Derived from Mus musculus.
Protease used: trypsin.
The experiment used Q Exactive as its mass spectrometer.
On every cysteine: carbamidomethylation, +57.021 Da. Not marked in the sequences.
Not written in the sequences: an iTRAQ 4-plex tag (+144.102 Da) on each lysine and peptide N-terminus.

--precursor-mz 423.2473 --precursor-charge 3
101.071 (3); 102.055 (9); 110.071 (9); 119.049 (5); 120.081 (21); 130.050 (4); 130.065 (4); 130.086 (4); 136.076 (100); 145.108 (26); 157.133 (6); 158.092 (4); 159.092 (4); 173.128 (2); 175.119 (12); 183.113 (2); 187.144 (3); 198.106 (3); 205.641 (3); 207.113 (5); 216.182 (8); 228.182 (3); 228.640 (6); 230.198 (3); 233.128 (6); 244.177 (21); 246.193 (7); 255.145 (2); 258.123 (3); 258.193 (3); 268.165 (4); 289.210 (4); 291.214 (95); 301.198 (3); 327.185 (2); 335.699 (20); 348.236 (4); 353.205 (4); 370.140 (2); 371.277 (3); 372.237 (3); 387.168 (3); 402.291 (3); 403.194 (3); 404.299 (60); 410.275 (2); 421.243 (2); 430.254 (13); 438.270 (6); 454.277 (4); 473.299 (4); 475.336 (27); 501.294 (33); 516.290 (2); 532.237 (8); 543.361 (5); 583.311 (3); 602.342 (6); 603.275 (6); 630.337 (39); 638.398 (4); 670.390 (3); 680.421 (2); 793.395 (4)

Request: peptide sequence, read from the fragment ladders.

The precursor's neutral mass is 1266.720 Da, given m/z 423.2473 and charge 3+.

y series | from C-terminus | start H2O + H+ (19.018):
y1 291.214: +272.196 = K(+144.10)
y2 404.299: +113.085 = L/I
y3 475.336: +71.037 = A
y4 638.398: +163.062 = Y
Going from the last y ion to the whole peptide (MH+): 629.33 = a gap that this step does not resolve

The b ladder begins at 1.007 (a proton) and is read from the N-terminus:
b1 244.177: +243.170 = V with the terminal +144.10
b2 430.254: +186.077 = W
b3 501.294: +71.040 = A
b4 630.337: +129.043 = E
b5 793.395: +163.058 = Y
The whole peptide (MH+ - H2O) lies 456.32 above the last b ion, matching a gap that this step does not resolve

The matching peptide is VWAEYALK; 1266.722 Da is its calculated mass. Telling L from I takes more than these masses.

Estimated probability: 0.99
Fragment assignments: imm E = 102.055, imm Y = 136.076, tag ion = 145.108, imm W = 159.092, a(1) = 216.182, b(1) = 244.177, internal-WA = 258.123, y(1) = 291.214, internal-WAE = 387.168, y(2) = 404.299, b(2) = 430.254, a(3) = 473.299, y(3) = 475.336, b(3) = 501.294, a(4) = 602.342, b(4) = 630.337, y(4) = 638.398, b(5) = 793.395